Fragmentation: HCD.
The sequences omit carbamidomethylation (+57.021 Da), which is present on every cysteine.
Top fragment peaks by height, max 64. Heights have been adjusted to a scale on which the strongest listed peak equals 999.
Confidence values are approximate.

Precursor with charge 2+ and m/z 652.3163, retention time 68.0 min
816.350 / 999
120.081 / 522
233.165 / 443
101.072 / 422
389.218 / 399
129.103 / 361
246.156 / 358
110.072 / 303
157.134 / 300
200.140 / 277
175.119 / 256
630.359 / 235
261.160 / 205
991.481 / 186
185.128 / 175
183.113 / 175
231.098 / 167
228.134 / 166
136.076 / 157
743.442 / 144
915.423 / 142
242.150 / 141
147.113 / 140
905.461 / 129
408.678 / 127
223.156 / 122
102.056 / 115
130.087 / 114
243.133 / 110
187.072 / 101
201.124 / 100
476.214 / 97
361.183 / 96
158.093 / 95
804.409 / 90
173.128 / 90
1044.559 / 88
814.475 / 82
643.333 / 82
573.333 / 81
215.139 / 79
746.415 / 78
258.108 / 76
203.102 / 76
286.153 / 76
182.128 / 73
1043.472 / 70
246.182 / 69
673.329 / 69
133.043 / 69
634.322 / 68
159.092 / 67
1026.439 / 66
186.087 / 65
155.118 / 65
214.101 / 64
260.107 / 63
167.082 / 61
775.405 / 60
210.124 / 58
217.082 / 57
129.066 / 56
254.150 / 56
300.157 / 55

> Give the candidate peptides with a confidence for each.
FIQVPQDDDAR (confidence 0.99)

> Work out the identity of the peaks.
175.119 = y1 | 246.156 = y2 | 361.183 = y3 | 476.214 = y4 | 816.350 = y7 | 408.678 = y7^2 | 915.423 = y8 | 1043.472 = y9 | 261.160 = b2 | 389.218 = b3 | 158.093 = y1-NH3 | 233.165 = a2 | 101.072 = imm. Q | 120.081 = imm. F

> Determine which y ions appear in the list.
y1, y2, y3, y4, y7, y8 and y9.

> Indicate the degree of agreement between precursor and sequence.
Computed m/z 652.3175, giving -1.8 ppm error.

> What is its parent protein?
Staphylococcal nuclease domain-containing protein 1 (SND1, Q7KZF4), residues 800 to 810.

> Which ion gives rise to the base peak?
The identity of the m/z 816.350 peak is y7: the last 7 residues (PQDDDAR), charge 1+.